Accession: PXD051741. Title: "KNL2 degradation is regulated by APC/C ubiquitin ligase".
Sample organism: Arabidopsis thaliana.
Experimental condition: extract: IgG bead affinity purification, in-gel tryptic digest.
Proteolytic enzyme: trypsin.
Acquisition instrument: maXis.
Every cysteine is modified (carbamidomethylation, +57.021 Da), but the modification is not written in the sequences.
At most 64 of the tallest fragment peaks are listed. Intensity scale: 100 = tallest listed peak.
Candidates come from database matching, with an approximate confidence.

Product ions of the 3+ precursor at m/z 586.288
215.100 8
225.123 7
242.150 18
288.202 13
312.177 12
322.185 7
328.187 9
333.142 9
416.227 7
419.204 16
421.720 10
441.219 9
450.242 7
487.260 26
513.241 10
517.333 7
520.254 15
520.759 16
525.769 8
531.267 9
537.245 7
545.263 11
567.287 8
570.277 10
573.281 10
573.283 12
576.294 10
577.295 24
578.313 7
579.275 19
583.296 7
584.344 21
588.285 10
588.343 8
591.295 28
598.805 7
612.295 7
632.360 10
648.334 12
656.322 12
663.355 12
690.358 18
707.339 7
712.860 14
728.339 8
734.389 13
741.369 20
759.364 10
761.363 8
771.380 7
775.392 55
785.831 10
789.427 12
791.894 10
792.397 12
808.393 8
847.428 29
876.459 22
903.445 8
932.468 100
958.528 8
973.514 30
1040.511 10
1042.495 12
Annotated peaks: 579.275 y5; 775.392 y7; 903.445 y8; 1040.511 y9; 520.759 y9++; 598.805 y11++; 656.322 y12++; 712.860 y13++; 741.369 y14++; 791.894 y15++; 333.142 b4; 792.397 y15++ iso1
Rank 1: SSTGLDGVHQPVTESSR
Conf.: 0.99
Lower-ranked matches: -
Modifications: none
Molecular formula: C71H117N23O29
Calculated monoisotopic mass: 1755.8388 Da
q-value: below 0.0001